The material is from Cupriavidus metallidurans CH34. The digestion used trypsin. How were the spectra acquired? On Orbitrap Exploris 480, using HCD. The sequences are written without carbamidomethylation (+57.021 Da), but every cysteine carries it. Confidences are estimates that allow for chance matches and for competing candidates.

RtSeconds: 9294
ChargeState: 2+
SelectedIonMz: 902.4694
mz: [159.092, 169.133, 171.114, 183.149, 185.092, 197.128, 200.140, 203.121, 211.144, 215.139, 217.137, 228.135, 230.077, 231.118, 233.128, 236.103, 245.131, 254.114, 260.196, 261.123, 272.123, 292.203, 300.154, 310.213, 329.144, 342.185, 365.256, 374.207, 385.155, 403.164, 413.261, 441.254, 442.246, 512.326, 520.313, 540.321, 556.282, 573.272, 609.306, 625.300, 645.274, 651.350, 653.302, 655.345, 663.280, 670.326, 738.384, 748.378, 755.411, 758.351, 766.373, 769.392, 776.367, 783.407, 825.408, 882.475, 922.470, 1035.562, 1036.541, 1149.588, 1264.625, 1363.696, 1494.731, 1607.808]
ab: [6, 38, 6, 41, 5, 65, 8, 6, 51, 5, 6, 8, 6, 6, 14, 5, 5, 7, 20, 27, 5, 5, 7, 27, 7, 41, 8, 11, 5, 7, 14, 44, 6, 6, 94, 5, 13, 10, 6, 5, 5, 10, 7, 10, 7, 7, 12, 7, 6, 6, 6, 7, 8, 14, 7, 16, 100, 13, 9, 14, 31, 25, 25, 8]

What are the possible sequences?
VPIMVDNLPSSMPYIK
P(correct): 0.99
Other candidates: nothing close

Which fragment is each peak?
y2 at 260.196, y4 at 520.313, y5 at 651.350, y6 at 738.384, y7 at 825.408, y8 at 922.470, y9 at 1035.562, y10 at 1149.588, y11 at 1264.625, y12 at 1363.696, y13 at 1494.731, y14 at 1607.808, b2 at 197.128, b3 at 310.213, b4 at 441.254, b5 at 540.321, b6 at 655.345, b7 at 769.392, b8 at 882.475, b3-H2O at 292.203, a2 at 169.133, a4 at 413.261, a5 at 512.326, int(PI-CO) at 183.149, int(PS) at 185.092, int(NL-CO) at 200.140, int(MV-CO) at 203.121, int(PI) at 211.144, int(IM-CO) at 217.137, int(NL) at 228.135, int(DN) at 230.077, int(MV) at 231.118, int(PY-CO) at 233.128, int(IM) at 245.131, int(PSS-H2O) at 254.114, int(PY) at 261.123, int(PSS) at 272.123, int(VDN) at 329.144, int(PIM) at 342.185, int(PYI) at 374.207, int(PSSM) at 403.164, int(PIMVD) at 556.282, int(PSSMPY) at 663.280, int(PIMVDN) at 670.326

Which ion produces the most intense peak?
For m/z 922.470, the assignment is y8: the last 8 residues (PSSMPYIK), charge 1+.

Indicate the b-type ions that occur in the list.
b2, b3, b4, b5, b6, b7 and b8.

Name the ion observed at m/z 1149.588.
m/z 1149.588 = y10; the last 10 residues (NLPSSMPYIK), charge 1+.